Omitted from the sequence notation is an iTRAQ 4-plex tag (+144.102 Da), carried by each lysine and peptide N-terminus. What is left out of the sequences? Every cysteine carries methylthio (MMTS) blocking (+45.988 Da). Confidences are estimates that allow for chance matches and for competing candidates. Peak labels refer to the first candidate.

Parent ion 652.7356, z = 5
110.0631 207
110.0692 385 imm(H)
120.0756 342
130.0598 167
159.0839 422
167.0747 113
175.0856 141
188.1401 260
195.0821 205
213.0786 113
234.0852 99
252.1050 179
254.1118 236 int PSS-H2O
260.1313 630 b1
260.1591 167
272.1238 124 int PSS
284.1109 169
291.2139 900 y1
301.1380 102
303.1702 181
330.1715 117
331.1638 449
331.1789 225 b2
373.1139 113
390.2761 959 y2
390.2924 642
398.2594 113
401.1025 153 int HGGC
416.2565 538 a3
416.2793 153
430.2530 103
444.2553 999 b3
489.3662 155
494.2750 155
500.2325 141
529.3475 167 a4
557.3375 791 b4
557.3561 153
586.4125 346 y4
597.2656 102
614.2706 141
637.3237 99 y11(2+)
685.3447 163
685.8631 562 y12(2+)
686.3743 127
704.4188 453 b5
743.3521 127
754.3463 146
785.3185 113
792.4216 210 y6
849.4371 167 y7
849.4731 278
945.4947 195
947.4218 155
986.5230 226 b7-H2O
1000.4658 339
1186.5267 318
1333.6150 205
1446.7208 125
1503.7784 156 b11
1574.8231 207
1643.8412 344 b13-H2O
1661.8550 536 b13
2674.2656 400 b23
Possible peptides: {"DALLFWNMRPDASLDPSSLHGGCPVVK": "secure, 99%"}
Mods: only the fixed ones
Matched intensity: 55%
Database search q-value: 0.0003
From protein: Prolyl 4-hydroxylase 5 (P4H5, Q24JN5)
Taxon: Arabidopsis thaliana
Residues whose order the peaks leave open: W6-D11, A12-S13, L14-D15, S17-H20, G22-C23, P24-V25

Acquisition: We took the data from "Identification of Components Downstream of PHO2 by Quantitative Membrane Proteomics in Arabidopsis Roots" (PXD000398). Taxonomy: Arabidopsis thaliana. Experimental condition: material: root; fraction: SCX fraction 48. The proteins underwent trypsin digestion. Tandem mass spectra were obtained on TripleTOF 5600.